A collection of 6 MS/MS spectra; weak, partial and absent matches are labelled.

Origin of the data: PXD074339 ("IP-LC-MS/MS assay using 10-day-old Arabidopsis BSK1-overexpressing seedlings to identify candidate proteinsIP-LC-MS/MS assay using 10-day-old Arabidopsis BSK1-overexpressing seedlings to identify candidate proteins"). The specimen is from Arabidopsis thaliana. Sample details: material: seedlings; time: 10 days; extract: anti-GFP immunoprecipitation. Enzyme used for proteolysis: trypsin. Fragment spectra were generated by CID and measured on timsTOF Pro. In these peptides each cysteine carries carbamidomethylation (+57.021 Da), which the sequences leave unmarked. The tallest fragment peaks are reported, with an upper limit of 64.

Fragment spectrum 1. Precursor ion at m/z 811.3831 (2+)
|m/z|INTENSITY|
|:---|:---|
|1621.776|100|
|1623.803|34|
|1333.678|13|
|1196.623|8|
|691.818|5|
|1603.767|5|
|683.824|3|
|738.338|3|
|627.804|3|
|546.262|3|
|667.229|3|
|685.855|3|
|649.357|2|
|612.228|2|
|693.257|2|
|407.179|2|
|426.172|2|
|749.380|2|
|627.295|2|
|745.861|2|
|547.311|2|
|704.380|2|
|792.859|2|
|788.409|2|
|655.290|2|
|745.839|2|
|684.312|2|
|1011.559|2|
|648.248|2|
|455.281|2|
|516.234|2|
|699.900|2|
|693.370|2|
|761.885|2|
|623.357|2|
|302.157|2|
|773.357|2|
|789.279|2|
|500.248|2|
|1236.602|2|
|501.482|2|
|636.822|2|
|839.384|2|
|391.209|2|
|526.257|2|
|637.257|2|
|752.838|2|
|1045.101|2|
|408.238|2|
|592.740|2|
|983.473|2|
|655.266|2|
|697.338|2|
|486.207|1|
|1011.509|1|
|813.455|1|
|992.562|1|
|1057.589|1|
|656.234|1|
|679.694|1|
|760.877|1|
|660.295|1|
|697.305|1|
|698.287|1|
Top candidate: CQHGEAVFFQATAR
ID confidence: strong
Other possibilities: none close
Explained intensity: 9%
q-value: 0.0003
Peak assignments: 693.370 [y6], 1196.623 [y11], 1333.678 [y12 +H], 612.228 [b5]

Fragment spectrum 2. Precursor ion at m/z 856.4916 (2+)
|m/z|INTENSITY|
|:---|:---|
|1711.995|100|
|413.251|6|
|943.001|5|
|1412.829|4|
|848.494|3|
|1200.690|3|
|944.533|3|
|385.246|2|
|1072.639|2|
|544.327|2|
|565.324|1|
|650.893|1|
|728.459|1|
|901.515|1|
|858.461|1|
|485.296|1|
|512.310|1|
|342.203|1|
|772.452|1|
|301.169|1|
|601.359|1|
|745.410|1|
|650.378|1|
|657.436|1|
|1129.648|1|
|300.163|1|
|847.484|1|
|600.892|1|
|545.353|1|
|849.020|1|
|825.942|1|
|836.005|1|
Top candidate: AVELVAGKESAIAQVAR
ID confidence: strong
Other possibilities: none close
Explained intensity: 82%
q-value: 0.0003
Peak assignments: 544.327 [y5], 728.459 [y7 +AI], 944.533 [y9 +ES], 1072.639 [y10 +K], 1129.648 [y11 +G], 565.324 [y11²⁺], 1200.690 [y12 +A], 650.378 [y13²⁺ +V], 1412.829 [y14 +L], 300.163 [b3 +AVE], 413.251 [b4 +L], 512.310 [b5 +V], 385.246 [a4], 847.484 [precursor-H2O²⁺], 1711.995 [precursor]

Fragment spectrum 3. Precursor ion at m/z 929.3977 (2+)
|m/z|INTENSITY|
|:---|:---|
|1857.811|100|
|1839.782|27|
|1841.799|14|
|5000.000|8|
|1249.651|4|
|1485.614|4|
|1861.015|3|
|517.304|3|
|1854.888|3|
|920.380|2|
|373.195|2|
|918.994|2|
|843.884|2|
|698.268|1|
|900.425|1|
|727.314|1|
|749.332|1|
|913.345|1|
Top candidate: QMICCCNKMDATTPK
ID confidence: weak
Other possibilities: none close
Peak assignments: 517.304 [y5], 1485.614 [y12], 373.195 [b3 +QMI], 920.380 [precursor-H2O²⁺]

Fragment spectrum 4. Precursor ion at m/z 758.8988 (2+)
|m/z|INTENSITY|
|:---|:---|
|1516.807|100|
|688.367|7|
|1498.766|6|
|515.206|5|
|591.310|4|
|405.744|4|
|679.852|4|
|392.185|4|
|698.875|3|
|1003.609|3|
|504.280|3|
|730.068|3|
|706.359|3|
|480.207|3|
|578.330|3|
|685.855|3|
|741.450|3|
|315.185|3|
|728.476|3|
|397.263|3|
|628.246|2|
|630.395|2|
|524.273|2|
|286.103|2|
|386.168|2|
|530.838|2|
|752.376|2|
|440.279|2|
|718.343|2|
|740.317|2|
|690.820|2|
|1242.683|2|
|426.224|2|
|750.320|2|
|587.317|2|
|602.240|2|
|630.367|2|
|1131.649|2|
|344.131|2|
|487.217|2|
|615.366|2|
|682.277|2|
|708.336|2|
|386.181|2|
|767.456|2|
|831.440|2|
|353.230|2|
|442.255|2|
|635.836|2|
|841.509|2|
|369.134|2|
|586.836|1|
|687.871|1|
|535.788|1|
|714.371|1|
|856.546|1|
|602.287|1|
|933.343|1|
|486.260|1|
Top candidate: AANEEELKKLDEK
ID confidence: strong
Other possibilities: none close
Explained intensity: 8%
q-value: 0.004
From protein: 26S proteasome non-ATPase regulatory subunit 6 homolog (RPN7, Q93Y35)
Peak assignments: 687.871 [y11²⁺], 386.168 [b4], 515.206 [b5 +E], 685.855 [b12²⁺], 486.260 [y4-H2O], 714.371 [y12-H2O²⁺], 369.134 [b4-NH3], 740.317 [b7-NH3], 487.217 [a5]

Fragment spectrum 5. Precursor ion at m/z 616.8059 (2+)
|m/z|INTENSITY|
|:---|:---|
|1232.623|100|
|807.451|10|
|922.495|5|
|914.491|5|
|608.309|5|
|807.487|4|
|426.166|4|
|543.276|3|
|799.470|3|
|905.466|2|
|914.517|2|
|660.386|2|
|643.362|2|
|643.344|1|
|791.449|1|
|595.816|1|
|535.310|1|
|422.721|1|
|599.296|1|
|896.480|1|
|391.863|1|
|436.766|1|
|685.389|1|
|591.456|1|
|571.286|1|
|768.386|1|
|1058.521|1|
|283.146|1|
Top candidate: FYDFSEIRR
ID confidence: strong
Other possibilities: none close
Explained intensity: 13%
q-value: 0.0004
Peak assignments: 660.386 [y5], 807.451 [y6 +F], 543.276 [y8²⁺ +YD], 426.166 [b3 +FYD], 643.344 [y5-NH3], 283.146 [a2]

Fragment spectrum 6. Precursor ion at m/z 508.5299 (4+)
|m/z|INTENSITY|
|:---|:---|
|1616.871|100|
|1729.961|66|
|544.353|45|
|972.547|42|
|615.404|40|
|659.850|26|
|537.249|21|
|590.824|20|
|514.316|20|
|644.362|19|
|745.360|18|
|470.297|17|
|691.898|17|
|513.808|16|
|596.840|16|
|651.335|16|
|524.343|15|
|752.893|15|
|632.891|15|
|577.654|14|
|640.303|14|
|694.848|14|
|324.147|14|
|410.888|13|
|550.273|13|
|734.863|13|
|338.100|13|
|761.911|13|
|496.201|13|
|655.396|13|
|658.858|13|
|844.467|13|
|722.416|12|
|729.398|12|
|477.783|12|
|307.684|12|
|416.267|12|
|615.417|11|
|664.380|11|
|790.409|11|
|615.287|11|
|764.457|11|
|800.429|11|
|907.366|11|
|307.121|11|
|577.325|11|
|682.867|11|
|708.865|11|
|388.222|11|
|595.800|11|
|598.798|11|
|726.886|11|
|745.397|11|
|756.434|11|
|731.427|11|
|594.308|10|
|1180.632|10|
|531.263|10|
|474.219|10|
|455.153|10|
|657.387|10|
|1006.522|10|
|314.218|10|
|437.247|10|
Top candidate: TSLILWHAHQNDAAAVRK
ID confidence: strong
Other possibilities: none close
Explained intensity: 37%
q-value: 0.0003
From protein: Serine/threonine-protein kinase VIK (VIK, Q9XI87)
Peak assignments: 544.353 [y5], 615.404 [y6 +A], 844.467 [y8 +ND], 972.547 [y9 +Q], 1180.632 [y11 +AH], 590.824 [y11²⁺], 1616.871 [y14 +LWH], 1729.961 [y15 +I], 577.325 [y15³⁺], 594.308 [b10²⁺], 651.335 [b11²⁺ +N], 708.865 [b12²⁺ +D], 800.429 [y14-NH3²⁺]